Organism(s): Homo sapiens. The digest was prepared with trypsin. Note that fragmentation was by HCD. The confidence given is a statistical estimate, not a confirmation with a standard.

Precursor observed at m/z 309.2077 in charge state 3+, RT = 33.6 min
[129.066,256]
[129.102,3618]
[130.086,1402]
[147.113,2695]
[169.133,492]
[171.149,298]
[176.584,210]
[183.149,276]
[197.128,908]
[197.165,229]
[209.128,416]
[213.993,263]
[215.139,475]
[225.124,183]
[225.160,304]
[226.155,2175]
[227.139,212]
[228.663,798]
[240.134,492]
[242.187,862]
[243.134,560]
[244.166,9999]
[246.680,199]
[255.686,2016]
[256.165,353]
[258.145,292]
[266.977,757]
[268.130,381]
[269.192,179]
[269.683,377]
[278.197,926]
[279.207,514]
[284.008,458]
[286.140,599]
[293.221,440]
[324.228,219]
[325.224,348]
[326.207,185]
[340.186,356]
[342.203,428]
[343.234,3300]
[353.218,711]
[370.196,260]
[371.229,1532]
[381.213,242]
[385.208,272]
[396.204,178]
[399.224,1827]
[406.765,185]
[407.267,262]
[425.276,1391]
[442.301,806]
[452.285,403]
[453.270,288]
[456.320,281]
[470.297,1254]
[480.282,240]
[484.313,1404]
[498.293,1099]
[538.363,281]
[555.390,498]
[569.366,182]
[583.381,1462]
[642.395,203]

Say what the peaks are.
y1-H2O (129.102) | y1-NH3 (130.086) | y1 (147.113) | internal VP-CO (169.133) | internal VP (197.128) | internal EL-CO (215.139) | internal EL-H2O (225.124) | b2-NH3 (225.160) | y2-H2O (226.155) | y2-NH3 (227.139) | internal KE-H2O (240.134) | b2 (242.187) | internal EL (243.134) | y2 (244.166) | internal KE (258.145) | y5-NH3^2 (269.683) | y5^2 (278.197) | y3-H2O (325.224) | y3-NH3 (326.207) | internal ELV (342.203) | y3 (343.234) | b3-H2O (353.218) | b3 (371.229) | y7^2 (406.765) | y4-NH3 (425.276) | y4 (442.301) | a4 (456.320) | internal KELV (470.297) | b4 (484.313) | y5-NH3 (538.363) | y5 (555.390) | b5 (583.381)

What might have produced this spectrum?
LKELVVPK (confidence 99%)

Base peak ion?
The signal at m/z 244.166 is annotated y2: the last 2 residues (PK), charge 1+.